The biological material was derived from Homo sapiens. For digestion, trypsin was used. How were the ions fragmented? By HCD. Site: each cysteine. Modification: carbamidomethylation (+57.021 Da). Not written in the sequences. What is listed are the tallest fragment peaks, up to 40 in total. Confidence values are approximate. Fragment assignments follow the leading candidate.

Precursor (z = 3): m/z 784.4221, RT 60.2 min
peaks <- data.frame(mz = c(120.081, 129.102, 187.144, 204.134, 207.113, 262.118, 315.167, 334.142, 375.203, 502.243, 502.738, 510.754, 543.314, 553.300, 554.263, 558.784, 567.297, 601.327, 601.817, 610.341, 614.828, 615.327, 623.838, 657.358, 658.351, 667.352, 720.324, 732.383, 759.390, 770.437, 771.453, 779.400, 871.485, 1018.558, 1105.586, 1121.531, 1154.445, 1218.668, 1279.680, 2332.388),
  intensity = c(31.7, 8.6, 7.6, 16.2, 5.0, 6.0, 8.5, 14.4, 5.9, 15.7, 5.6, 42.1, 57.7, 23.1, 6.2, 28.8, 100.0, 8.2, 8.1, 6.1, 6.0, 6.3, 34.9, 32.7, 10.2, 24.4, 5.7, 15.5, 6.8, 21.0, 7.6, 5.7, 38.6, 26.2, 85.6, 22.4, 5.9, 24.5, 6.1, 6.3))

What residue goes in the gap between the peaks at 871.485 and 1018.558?
For a gap of 147.073, the match is phenylalanine (F), with residue mass 147.068.

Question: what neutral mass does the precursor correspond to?
With 1.00728 as the proton mass, (m/z − 1.00728) × 3 = 2350.244 Da.

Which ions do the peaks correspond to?
- y(2), 204.134
- y(5), 543.314
- y(6), 657.358
- y(7), 770.437
- y(8), 871.485
- y(9), 1018.558
- y(10), 1105.586
- y(10)++, 553.300
- y(11), 1218.668
- b(6), 759.390
- b(8)++, 510.754
- b(9)++, 567.297
- b(10)++, 623.838
- b(11)++, 667.352
- y(1)-H2O, 129.102
- y(3)-H2O, 315.167
- y(11)-NH3++, 601.327
- b(8)-NH3++, 502.243
- b(9)-NH3++, 558.784
- b(10)-H2O++, 614.828
- b(10)-NH3++, 615.327
- b(11)-H2O++, 658.351
- b(12)-NH3++, 732.383
- int FN, 262.118
- int IFN, 375.203
- imm. F, 120.081

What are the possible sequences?
NKHHEIFNLLSFTLNPLEGK - confident